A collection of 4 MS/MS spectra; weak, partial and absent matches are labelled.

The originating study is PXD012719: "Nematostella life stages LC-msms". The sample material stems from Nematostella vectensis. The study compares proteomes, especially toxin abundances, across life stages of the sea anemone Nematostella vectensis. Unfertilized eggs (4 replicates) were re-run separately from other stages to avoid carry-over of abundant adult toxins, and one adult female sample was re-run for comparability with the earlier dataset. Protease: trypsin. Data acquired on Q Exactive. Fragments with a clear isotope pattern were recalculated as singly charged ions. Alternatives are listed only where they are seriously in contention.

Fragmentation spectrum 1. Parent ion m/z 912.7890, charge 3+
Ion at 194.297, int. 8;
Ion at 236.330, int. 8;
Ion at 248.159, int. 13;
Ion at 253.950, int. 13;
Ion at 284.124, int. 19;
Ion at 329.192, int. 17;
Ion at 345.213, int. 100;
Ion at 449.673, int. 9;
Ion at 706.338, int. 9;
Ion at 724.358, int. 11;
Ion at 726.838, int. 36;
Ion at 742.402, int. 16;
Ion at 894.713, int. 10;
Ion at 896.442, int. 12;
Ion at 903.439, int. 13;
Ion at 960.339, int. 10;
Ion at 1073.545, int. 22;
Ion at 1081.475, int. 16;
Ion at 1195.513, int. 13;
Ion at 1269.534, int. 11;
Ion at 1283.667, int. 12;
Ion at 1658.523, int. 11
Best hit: KPGEPSQNQDGGKEPIGIENDSIPTK with an M+1 precursor, fairly high, 90%
Organism: Nematostella vectensis
Annotation:
Ion at 194.297, int. 8 <n/a>;
Ion at 236.330, int. 8 <n/a>;
Ion at 248.159, int. 13 <y2>;
Ion at 253.950, int. 13 <n/a>;
Ion at 284.124, int. 19 <int(PGE)>;
Ion at 329.192, int. 17 <n/a>;
Ion at 345.213, int. 100 <y3>;
Ion at 449.673, int. 9 <n/a>;
Ion at 706.338, int. 9 <b7-18>;
Ion at 724.358, int. 11 <b7>;
Ion at 726.838, int. 36 <b14^2>;
Ion at 742.402, int. 16 <n/a>;
Ion at 894.713, int. 10 <n/a>;
Ion at 896.442, int. 12 <n/a>;
Ion at 903.439, int. 13 <y8>;
Ion at 960.339, int. 10 <n/a>;
Ion at 1073.545, int. 22 <y10>;
Ion at 1081.475, int. 16 <b10>;
Ion at 1195.513, int. 13 <b12>;
Ion at 1269.534, int. 11 <n/a>;
Ion at 1283.667, int. 12 <y12>;
Ion at 1658.523, int. 11 <n/a>

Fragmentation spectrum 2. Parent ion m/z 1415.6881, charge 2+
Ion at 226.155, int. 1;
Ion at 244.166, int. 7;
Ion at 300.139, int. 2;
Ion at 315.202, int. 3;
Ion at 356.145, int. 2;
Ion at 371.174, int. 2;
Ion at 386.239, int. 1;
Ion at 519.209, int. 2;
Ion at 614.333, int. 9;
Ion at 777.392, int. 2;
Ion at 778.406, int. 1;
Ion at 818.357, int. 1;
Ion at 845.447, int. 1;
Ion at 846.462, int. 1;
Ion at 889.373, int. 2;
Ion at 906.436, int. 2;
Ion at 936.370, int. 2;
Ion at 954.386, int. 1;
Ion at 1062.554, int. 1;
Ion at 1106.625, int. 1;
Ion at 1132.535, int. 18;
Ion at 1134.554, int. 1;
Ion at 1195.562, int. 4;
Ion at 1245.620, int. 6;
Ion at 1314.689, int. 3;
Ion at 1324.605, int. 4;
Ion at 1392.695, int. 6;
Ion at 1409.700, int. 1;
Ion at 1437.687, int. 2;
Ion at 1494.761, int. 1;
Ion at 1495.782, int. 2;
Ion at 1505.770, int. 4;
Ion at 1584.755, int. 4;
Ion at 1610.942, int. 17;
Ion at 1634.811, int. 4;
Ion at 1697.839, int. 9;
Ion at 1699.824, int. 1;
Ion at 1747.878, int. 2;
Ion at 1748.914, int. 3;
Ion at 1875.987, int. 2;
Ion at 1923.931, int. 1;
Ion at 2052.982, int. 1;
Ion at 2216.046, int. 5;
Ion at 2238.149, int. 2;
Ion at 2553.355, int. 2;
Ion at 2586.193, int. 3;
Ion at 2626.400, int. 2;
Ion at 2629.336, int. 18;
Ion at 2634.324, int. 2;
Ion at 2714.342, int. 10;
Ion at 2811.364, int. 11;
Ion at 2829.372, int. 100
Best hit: DSPYEGGTFKLELFLPEEYPMAAPK with an M+1 precursor, high, 99%
Organism: Nematostella vectensis
Annotation:
Ion at 226.155, int. 1 <y2-18>;
Ion at 244.166, int. 7 <y2>;
Ion at 300.139, int. 2 <int(PMA)>;
Ion at 315.202, int. 3 <y3>;
Ion at 356.145, int. 2 <int(PEE)>;
Ion at 371.174, int. 2 <int(PMAA)>;
Ion at 386.239, int. 1 <y4>;
Ion at 519.209, int. 2 <int(PEEY)>;
Ion at 614.333, int. 9 <y6>;
Ion at 777.392, int. 2 <y7>;
Ion at 778.406, int. 1 <n/a>;
Ion at 818.357, int. 1 <n/a>;
Ion at 845.447, int. 1 <n/a>;
Ion at 846.462, int. 1 <n/a>;
Ion at 889.373, int. 2 <n/a>;
Ion at 906.436, int. 2 <y8>;
Ion at 936.370, int. 2 <b9-18>;
Ion at 954.386, int. 1 <b9>;
Ion at 1062.554, int. 1 <y18^2>;
Ion at 1106.625, int. 1 <n/a>;
Ion at 1132.535, int. 18 <y10>;
Ion at 1134.554, int. 1 <n/a>;
Ion at 1195.562, int. 4 <b11>;
Ion at 1245.620, int. 6 <y11>;
Ion at 1314.689, int. 3 <n/a>;
Ion at 1324.605, int. 4 <b12>;
Ion at 1392.695, int. 6 <y12>;
Ion at 1409.700, int. 1 <a13>;
Ion at 1437.687, int. 2 <b13>;
Ion at 1494.761, int. 1 <n/a>;
Ion at 1495.782, int. 2 <n/a>;
Ion at 1505.770, int. 4 <y13>;
Ion at 1584.755, int. 4 <b14>;
Ion at 1610.942, int. 17 <n/a>;
Ion at 1634.811, int. 4 <y14>;
Ion at 1697.839, int. 9 <b15>;
Ion at 1699.824, int. 1 <n/a>;
Ion at 1747.878, int. 2 <y15>;
Ion at 1748.914, int. 3 <n/a>;
Ion at 1875.987, int. 2 <y16>;
Ion at 1923.931, int. 1 <b17>;
Ion at 2052.982, int. 1 <b18>;
Ion at 2216.046, int. 5 <b19>;
Ion at 2238.149, int. 2 <y20>;
Ion at 2553.355, int. 2 <n/a>;
Ion at 2586.193, int. 3 <b23>;
Ion at 2626.400, int. 2 <n/a>;
Ion at 2629.336, int. 18 <n/a>;
Ion at 2634.324, int. 2 <n/a>;
Ion at 2714.342, int. 10 <y24>;
Ion at 2811.364, int. 11 <n/a>;
Ion at 2829.372, int. 100 <precursor>

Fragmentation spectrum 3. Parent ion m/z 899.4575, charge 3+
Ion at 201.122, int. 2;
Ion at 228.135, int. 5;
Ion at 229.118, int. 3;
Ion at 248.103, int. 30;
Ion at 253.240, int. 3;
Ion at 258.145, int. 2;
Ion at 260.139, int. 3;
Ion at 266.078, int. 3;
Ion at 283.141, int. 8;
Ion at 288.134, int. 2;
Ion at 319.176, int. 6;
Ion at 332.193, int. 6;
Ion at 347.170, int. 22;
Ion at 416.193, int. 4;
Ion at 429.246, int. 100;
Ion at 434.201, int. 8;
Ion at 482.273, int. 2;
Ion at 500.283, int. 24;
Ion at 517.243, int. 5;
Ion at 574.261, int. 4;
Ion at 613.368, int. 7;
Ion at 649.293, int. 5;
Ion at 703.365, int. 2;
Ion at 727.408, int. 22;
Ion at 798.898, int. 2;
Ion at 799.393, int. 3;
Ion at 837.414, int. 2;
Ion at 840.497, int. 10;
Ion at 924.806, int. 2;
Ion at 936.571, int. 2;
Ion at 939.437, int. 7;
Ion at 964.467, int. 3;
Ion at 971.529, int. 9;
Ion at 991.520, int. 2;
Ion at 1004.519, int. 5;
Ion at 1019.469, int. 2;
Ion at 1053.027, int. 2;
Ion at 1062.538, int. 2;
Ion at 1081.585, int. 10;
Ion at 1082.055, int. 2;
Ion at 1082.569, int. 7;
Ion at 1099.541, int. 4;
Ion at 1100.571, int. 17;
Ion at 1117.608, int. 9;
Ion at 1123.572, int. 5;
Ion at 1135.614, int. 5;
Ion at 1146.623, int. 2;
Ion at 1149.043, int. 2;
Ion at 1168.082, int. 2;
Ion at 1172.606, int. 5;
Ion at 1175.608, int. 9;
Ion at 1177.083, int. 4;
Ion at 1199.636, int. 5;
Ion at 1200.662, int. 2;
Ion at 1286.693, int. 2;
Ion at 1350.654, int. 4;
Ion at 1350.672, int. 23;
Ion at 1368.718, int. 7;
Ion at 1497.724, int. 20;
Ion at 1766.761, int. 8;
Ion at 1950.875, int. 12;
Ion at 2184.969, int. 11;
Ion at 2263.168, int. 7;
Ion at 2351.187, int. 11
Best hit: [Carbamyl]-GFVSTGGLETTKEFVEMLNLAPGQK, fairly high, 85%
Organism: Nematostella vectensis
Annotation:
Ion at 201.122, int. 2 <int(VE-28)>;
Ion at 228.135, int. 5 <int(LN)>;
Ion at 229.118, int. 3 <int(VE)>;
Ion at 248.103, int. 30 <b2>;
Ion at 253.240, int. 3 <n/a>;
Ion at 258.145, int. 2 <y2-17>;
Ion at 260.139, int. 3 <n/a>;
Ion at 266.078, int. 3 <n/a>;
Ion at 283.141, int. 8 <int(PGQ)>;
Ion at 288.134, int. 2 <n/a>;
Ion at 319.176, int. 6 <a3>;
Ion at 332.193, int. 6 <y3>;
Ion at 347.170, int. 22 <b3>;
Ion at 416.193, int. 4 <b4-18>;
Ion at 429.246, int. 100 <y4>;
Ion at 434.201, int. 8 <b4>;
Ion at 482.273, int. 2 <n/a>;
Ion at 500.283, int. 24 <y5>;
Ion at 517.243, int. 5 <b5-18>;
Ion at 574.261, int. 4 <b6-18>;
Ion at 613.368, int. 7 <y6>;
Ion at 649.293, int. 5 <b7>;
Ion at 703.365, int. 2 <n/a>;
Ion at 727.408, int. 22 <y7>;
Ion at 798.898, int. 2 <b15^2>;
Ion at 799.393, int. 3 <b15^2 iso1>;
Ion at 837.414, int. 2 <n/a>;
Ion at 840.497, int. 10 <y8>;
Ion at 924.806, int. 2 <n/a>;
Ion at 936.571, int. 2 <n/a>;
Ion at 939.437, int. 7 <n/a>;
Ion at 964.467, int. 3 <n/a>;
Ion at 971.529, int. 9 <y9>;
Ion at 991.520, int. 2 <n/a>;
Ion at 1004.519, int. 5 <n/a>;
Ion at 1019.469, int. 2 <n/a>;
Ion at 1053.027, int. 2 <n/a>;
Ion at 1062.538, int. 2 <n/a>;
Ion at 1081.585, int. 10 <n/a>;
Ion at 1082.055, int. 2 <n/a>;
Ion at 1082.569, int. 7 <y10-18>;
Ion at 1099.541, int. 4 <n/a>;
Ion at 1100.571, int. 17 <y10>;
Ion at 1117.608, int. 9 <n/a>;
Ion at 1123.572, int. 5 <y21-17^2>;
Ion at 1135.614, int. 5 <n/a>;
Ion at 1146.623, int. 2 <n/a>;
Ion at 1149.043, int. 2 <n/a>;
Ion at 1168.082, int. 2 <n/a>;
Ion at 1172.606, int. 5 <n/a>;
Ion at 1175.608, int. 9 <y22^2>;
Ion at 1177.083, int. 4 <n/a>;
Ion at 1199.636, int. 5 <y11>;
Ion at 1200.662, int. 2 <n/a>;
Ion at 1286.693, int. 2 <n/a>;
Ion at 1350.654, int. 4 <b13>;
Ion at 1350.672, int. 23 <n/a>;
Ion at 1368.718, int. 7 <n/a>;
Ion at 1497.724, int. 20 <b14>;
Ion at 1766.761, int. 8 <n/a>;
Ion at 1950.875, int. 12 <n/a>;
Ion at 2184.969, int. 11 <n/a>;
Ion at 2263.168, int. 7 <y21>;
Ion at 2351.187, int. 11 <n/a>

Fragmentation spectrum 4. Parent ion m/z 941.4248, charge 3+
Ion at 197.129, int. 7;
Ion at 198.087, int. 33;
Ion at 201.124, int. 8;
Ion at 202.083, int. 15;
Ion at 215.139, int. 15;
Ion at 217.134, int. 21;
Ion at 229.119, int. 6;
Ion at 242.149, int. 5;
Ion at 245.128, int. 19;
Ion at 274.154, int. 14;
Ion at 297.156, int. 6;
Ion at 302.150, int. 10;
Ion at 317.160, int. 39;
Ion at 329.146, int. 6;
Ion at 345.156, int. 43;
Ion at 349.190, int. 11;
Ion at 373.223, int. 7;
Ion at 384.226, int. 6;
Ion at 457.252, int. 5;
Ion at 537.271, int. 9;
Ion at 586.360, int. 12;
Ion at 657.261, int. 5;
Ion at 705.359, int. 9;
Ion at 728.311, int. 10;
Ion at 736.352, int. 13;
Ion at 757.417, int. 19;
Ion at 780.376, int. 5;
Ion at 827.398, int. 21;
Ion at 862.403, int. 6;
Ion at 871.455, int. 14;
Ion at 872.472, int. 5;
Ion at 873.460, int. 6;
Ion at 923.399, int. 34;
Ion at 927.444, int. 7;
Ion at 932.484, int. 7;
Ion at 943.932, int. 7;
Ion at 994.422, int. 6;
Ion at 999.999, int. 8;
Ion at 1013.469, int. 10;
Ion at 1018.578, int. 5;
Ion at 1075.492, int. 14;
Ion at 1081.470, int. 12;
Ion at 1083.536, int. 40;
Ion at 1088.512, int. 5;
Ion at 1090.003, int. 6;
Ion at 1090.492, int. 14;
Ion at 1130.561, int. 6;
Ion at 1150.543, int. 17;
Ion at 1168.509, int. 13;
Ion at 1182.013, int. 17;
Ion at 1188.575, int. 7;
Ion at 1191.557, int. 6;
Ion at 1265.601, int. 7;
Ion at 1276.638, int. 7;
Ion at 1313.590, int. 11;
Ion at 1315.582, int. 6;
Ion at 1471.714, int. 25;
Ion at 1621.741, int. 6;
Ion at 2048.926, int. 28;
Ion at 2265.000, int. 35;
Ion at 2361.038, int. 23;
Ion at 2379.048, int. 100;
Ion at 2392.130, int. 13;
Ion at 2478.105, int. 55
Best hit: [Carbamyl]-GPFVNSEYYTGWLDHWGEQHQTK, very low, 35%
Annotation:
Ion at 197.129, int. 7 <n/a>;
Ion at 198.087, int. 33 <b2>;
Ion at 201.124, int. 8 <int(LD-28)>;
Ion at 202.083, int. 15 <int(NS)>;
Ion at 215.139, int. 15 <n/a>;
Ion at 217.134, int. 21 <int(PF-28)>;
Ion at 229.119, int. 6 <int(LD)>;
Ion at 242.149, int. 5 <n/a>;
Ion at 245.128, int. 19 <int(PF)>;
Ion at 274.154, int. 14 <n/a>;
Ion at 297.156, int. 6 <n/a>;
Ion at 302.150, int. 10 <n/a>;
Ion at 317.160, int. 39 <a3>;
Ion at 329.146, int. 6 <n/a>;
Ion at 345.156, int. 43 <b3>;
Ion at 349.190, int. 11 <n/a>;
Ion at 373.223, int. 7 <n/a>;
Ion at 384.226, int. 6 <n/a>;
Ion at 457.252, int. 5 <n/a>;
Ion at 537.271, int. 9 <n/a>;
Ion at 586.360, int. 12 <n/a>;
Ion at 657.261, int. 5 <n/a>;
Ion at 705.359, int. 9 <n/a>;
Ion at 728.311, int. 10 <n/a>;
Ion at 736.352, int. 13 <n/a>;
Ion at 757.417, int. 19 <n/a>;
Ion at 780.376, int. 5 <n/a>;
Ion at 827.398, int. 21 <y7>;
Ion at 862.403, int. 6 <n/a>;
Ion at 871.455, int. 14 <n/a>;
Ion at 872.472, int. 5 <n/a>;
Ion at 873.460, int. 6 <n/a>;
Ion at 923.399, int. 34 <n/a>;
Ion at 927.444, int. 7 <n/a>;
Ion at 932.484, int. 7 <n/a>;
Ion at 943.932, int. 7 <n/a>;
Ion at 994.422, int. 6 <n/a>;
Ion at 999.999, int. 8 <n/a>;
Ion at 1013.469, int. 10 <y8>;
Ion at 1018.578, int. 5 <n/a>;
Ion at 1075.492, int. 14 <n/a>;
Ion at 1081.470, int. 12 <n/a>;
Ion at 1083.536, int. 40 <n/a>;
Ion at 1088.512, int. 5 <n/a>;
Ion at 1090.003, int. 6 <n/a>;
Ion at 1090.492, int. 14 <n/a>;
Ion at 1130.561, int. 6 <n/a>;
Ion at 1150.543, int. 17 <y9>;
Ion at 1168.509, int. 13 <n/a>;
Ion at 1182.013, int. 17 <n/a>;
Ion at 1188.575, int. 7 <n/a>;
Ion at 1191.557, int. 6 <n/a>;
Ion at 1265.601, int. 7 <n/a>;
Ion at 1276.638, int. 7 <n/a>;
Ion at 1313.590, int. 11 <n/a>;
Ion at 1315.582, int. 6 <n/a>;
Ion at 1471.714, int. 25 <n/a>;
Ion at 1621.741, int. 6 <y13>;
Ion at 2048.926, int. 28 <y16>;
Ion at 2265.000, int. 35 <y18>;
Ion at 2361.038, int. 23 <y19-18>;
Ion at 2379.048, int. 100 <y19>;
Ion at 2392.130, int. 13 <n/a>;
Ion at 2478.105, int. 55 <y20>